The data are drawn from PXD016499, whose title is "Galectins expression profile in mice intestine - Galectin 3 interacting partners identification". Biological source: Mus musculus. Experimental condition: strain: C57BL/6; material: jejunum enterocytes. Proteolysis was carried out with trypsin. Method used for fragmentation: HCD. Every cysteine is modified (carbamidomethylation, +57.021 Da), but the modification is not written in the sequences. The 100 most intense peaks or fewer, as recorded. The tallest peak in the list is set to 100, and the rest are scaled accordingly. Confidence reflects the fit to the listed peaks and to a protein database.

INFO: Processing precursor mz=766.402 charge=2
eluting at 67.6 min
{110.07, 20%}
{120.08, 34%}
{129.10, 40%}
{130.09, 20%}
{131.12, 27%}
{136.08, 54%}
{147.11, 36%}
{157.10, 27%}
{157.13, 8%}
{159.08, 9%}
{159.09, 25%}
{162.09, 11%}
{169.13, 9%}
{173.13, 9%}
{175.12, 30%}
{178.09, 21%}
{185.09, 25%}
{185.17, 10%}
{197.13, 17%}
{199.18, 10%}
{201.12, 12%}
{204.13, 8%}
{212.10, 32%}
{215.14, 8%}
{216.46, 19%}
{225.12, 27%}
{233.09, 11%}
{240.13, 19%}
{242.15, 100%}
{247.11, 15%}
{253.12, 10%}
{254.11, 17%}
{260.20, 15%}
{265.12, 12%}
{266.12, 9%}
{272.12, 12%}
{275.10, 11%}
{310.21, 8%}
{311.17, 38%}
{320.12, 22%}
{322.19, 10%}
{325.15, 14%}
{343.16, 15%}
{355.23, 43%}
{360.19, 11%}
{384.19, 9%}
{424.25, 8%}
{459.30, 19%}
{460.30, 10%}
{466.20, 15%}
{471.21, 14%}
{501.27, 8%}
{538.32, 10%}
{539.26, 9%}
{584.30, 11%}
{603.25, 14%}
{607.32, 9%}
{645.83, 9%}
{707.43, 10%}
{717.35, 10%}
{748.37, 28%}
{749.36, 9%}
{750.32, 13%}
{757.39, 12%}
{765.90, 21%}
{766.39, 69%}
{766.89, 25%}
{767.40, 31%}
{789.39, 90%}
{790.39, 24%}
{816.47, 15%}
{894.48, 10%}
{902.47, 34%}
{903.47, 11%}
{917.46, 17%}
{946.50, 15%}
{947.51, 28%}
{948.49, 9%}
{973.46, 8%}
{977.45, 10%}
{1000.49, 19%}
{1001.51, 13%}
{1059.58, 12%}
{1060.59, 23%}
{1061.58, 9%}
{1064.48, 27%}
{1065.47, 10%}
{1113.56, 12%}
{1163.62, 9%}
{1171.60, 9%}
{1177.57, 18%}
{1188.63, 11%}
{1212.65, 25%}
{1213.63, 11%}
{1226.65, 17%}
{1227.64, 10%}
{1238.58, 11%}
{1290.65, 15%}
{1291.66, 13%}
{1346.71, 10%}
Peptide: LQLLSNLFHGM(+15.99)DK
Probability: 0.99
Competing matches: none
PTMs: oxidation on M11; Chemical formula: C68H110N18O20S; Calculated mass: 1530.7864 Da; Matched intensity: 29%; Bond coverage: 8 of 12; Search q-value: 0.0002; Source protein: Eukaryotic translation initiation factor 3 subunit M (Eif3m, Q99JX4); Protein positions: 103-115; Taxon: Mus musculus; Precursor neutral mass: 1530.789 Da; Order not shown by the fragments: L1-Q2, N6-L7, G10-D12
Assignments: b2 (242.15) | b3 (355.23) | y1-H2O (129.10) | y1 (147.11) | immonium F (120.08) | y9 (1064.48) | b2-NH3 (225.12) | immonium H (110.07) | y1-NH3 (130.09) | y9-CH4SO (1000.49) | y10 (1177.57) | y11-CH4SO (1226.65) | y4 (466.20) | y11 (1290.65) | y5 (603.25) | y6 (750.32) | y11 isotope (1291.66) | parent-H2O^2 (757.39) | y10-CH4SO (1113.56) | y8 (977.45) | b5-NH3 (538.32) | y11-CH4SO isotope (1227.64) | y11^2 (645.83)